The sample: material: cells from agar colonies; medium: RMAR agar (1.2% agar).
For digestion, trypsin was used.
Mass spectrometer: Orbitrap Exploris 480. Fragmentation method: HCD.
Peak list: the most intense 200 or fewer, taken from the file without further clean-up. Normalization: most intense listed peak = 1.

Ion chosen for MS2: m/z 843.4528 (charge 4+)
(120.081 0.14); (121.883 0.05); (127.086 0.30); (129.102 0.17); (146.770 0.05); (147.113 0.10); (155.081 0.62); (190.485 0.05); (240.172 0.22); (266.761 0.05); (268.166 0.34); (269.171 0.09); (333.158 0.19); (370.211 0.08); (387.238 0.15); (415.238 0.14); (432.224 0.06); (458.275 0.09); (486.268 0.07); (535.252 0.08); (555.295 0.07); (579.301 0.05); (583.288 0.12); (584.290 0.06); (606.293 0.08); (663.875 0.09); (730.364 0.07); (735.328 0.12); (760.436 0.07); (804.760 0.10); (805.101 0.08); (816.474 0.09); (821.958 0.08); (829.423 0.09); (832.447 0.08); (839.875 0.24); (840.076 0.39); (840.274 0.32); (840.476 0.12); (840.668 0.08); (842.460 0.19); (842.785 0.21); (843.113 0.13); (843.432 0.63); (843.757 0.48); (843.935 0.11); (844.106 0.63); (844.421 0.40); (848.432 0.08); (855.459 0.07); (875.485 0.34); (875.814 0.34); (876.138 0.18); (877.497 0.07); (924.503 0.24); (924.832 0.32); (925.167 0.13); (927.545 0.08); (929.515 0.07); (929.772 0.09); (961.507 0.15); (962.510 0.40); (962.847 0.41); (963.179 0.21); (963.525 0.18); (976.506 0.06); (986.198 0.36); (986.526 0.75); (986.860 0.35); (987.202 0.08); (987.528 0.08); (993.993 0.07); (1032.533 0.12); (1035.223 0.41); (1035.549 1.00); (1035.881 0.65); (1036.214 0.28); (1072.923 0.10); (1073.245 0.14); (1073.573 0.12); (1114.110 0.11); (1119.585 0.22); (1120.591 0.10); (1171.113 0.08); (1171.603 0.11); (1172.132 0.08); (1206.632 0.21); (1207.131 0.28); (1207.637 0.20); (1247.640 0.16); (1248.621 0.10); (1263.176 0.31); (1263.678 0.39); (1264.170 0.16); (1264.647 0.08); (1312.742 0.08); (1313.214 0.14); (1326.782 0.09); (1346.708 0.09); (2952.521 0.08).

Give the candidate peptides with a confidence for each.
{"GPIFANFVLADEINRAPAKVQSALLEAMQEK": "99%"}

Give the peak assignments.
120.081: F immonium
127.086: a2
129.102: y1-H2O
147.113: y1
155.081: b2
240.172: a3
268.166: b3
269.171: b3 13C
333.158: internal FAN
387.238: a4
415.238: b4
432.224: internal ANFV
458.275: a5
486.268: b5
535.252: y4
583.288: b6-NH3
584.290: b6-NH3 13C
606.293: y5
730.364: b7-NH3
735.328: y6
804.760: y22+++
805.101: y22+++ 13C
821.958: y15++
829.423: b15++
848.432: y7
875.485: y24+++
875.814: y24+++ 13C
924.503: y25+++
924.832: y25+++ 13C
925.167: y25+++ 13C2
961.507: y8
962.510: y26+++
962.847: y26+++ 13C
963.179: y26+++ 13C2
986.198: y27+++
986.526: y27+++ 13C
986.860: y27+++ 13C2
987.202: y27+++ 13C3
1032.533: y9
1035.223: y28+++
1035.549: y28+++ 13C
1035.881: y28+++ 13C2
1036.214: y28+++ 13C3
1072.923: y29+++
1119.585: y10
1120.591: y10 13C
1171.113: y21++
1206.632: y22++
1207.131: y22++ 13C
1207.637: y22++ 13C2
1247.640: y11
1263.176: y23++
1263.678: y23++ 13C
1264.170: y23++ 13C2
1346.708: y12

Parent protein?
ATPase associated with various cellular activities AAA_3 (Celly_1139, F0RFL9, Cellulophaga lytica), residues 111 to 141.